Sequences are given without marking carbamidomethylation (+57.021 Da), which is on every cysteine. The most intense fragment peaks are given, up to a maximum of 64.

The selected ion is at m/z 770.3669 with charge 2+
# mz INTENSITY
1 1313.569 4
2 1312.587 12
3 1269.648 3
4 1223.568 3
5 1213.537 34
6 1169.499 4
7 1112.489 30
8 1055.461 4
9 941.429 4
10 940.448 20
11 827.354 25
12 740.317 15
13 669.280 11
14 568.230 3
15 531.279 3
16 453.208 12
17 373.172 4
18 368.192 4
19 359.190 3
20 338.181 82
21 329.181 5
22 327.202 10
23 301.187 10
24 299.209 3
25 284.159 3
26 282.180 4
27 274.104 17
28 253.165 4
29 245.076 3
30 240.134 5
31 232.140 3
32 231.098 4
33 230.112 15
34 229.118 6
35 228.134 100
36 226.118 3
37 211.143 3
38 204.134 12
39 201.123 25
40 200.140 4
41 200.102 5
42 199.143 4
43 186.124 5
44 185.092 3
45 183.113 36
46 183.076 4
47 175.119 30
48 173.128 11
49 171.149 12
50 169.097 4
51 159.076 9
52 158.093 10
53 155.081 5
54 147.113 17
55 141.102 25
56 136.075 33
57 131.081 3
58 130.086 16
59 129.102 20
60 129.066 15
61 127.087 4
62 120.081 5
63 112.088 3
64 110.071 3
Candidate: GAVVTGDLSATDDYR
Confidence in the match: very strong
Intensity explained: 73% | Bonds covered: 13 of 14 | Precursor neutral mass: 1538.719 Da | Stretches of unproven order: G1-A2
Explained peaks: y(1) 175.119; y(2) 338.181; y(3) 453.208; y(4) 568.230; y(5) 669.280; y(6) 740.317; y(7) 827.354; y(8) 940.448; y(9) 1055.461; y(10) 1112.489; y(11) 1213.537; y(12) 1312.587; b(2) 129.066; b(3) 228.134; b(4) 327.202; y(1)-NH3 158.093; a(3) 200.140; a(4) 299.209; int TG-CO 131.081; int TG 159.076; int VV-CO 171.149; int VT-CO 173.128; int VT-H2O 183.113; int VV 199.143; int VT 201.123; int DL 229.118; int TGD 274.104; int VTGD 373.172; Imm-R-NH3 112.088; Imm-Y 136.075

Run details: Recorded for this sample: organism: bioreactor microbial community (Methylocystis, Pseudoxanthomonas, Meiothermus); treatment: methane with selenate as electron acceptor. Protease: trypsin. Note that the data were acquired on Q Exactive Plus with HCD fragmentation.